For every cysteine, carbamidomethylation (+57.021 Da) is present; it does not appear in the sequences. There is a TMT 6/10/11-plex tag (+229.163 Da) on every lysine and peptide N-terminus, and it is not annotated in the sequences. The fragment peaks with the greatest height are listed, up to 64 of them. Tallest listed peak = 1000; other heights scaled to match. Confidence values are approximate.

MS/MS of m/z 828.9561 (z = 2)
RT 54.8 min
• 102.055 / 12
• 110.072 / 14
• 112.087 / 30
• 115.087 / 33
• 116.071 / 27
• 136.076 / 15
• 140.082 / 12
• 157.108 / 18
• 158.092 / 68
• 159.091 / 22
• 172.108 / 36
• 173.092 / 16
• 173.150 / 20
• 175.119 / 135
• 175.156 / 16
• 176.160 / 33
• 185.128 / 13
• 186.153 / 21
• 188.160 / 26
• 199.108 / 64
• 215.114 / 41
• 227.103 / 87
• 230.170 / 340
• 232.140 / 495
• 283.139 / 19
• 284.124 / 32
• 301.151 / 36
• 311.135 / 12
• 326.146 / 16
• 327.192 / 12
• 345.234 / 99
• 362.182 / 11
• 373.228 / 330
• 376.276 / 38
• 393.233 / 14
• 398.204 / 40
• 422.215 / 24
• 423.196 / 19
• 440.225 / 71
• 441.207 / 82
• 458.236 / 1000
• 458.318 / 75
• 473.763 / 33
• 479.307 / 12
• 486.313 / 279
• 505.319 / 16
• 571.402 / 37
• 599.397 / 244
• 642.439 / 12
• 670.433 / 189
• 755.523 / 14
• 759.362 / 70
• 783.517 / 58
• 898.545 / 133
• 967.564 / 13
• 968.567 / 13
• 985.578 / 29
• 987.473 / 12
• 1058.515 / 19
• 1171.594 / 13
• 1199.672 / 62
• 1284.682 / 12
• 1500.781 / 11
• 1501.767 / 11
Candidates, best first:
1. E(me)LLALDSVDPEGR [90%]
Modified residues: methylation on E1 | Elemental formula: C69[13C]4H122N17[15N]O25 | Precursor error: +2.6 ppm | Bond coverage: 10 of 12 | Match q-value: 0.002 | Protein's organism: Mus musculus | Precursor neutral mass: 1655.898 Da | Order not fixed by the main ion series: V8-D9, P10-E11
Peak annotations:
• 102.055 / 12 <immonium E>
• 110.072 / 14 <unknown>
• 112.087 / 30 <immonium R-NH3>
• 115.087 / 33 <unknown>
• 116.071 / 27 <unknown>
• 136.076 / 15 <unknown>
• 140.082 / 12 <unknown>
• 157.108 / 18 <y1-H2O>
• 158.092 / 68 <y1-NH3>
• 159.091 / 22 <unknown>
• 172.108 / 36 <unknown>
• 173.092 / 16 <unknown>
• 173.150 / 20 <unknown>
• 175.119 / 135 <y1>
• 175.156 / 16 <unknown>
• 176.160 / 33 <unknown>
• 185.128 / 13 <int. LA>
• 186.153 / 21 <unknown>
• 188.160 / 26 <unknown>
• 199.108 / 64 <int. PE-CO>
• 215.114 / 41 <y2-NH3>
• 227.103 / 87 <int. PE>
• 230.170 / 340 <tag ion>
• 232.140 / 495 <y2>
• 283.139 / 19 <unknown>
• 284.124 / 32 <int. PEG>
• 301.151 / 36 <unknown>
• 311.135 / 12 <unknown>
• 326.146 / 16 <unknown>
• 327.192 / 12 <unknown>
• 345.234 / 99 <a1>
• 362.182 / 11 <unknown>
• 373.228 / 330 <b1>
• 376.276 / 38 <unknown>
• 393.233 / 14 <unknown>
• 398.204 / 40 <unknown>
• 422.215 / 24 <unknown>
• 423.196 / 19 <unknown>
• 440.225 / 71 <y4-H2O>
• 441.207 / 82 <y4-NH3>
• 458.236 / 1000 <y4>
• 458.318 / 75 <a2>
• 473.763 / 33 <unknown>
• 479.307 / 12 <unknown>
• 486.313 / 279 <b2>
• 505.319 / 16 <unknown>
• 571.402 / 37 <a3>
• 599.397 / 244 <b3>
• 642.439 / 12 <a4>
• 670.433 / 189 <b4>
• 755.523 / 14 <a5>
• 759.362 / 70 <y7>
• 783.517 / 58 <b5>
• 898.545 / 133 <b6>
• 967.564 / 13 <b7-H2O>
• 968.567 / 13 <b7-H2O+i>
• 985.578 / 29 <b7>
• 987.473 / 12 <y9>
• 1058.515 / 19 <y10>
• 1171.594 / 13 <y11>
• 1199.672 / 62 <b9>
• 1284.682 / 12 <y12>
• 1500.781 / 11 <unknown>
• 1501.767 / 11 <unknown>

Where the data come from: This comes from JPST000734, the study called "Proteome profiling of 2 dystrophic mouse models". This sample is of Mus musculus origin. Conditions of this sample: strain: C57BL/6 background; material: tibialis anterior muscle; health: mixed: healthy and Duchenne muscular dystrophy models; time: 80 weeks of age; multiplexed genotypes: wild type, mdx, mdx52 (3 mice each); fraction: IEF fraction 17. Digestion: trypsin. Instrument: Q Exactive (fragmentation by HCD).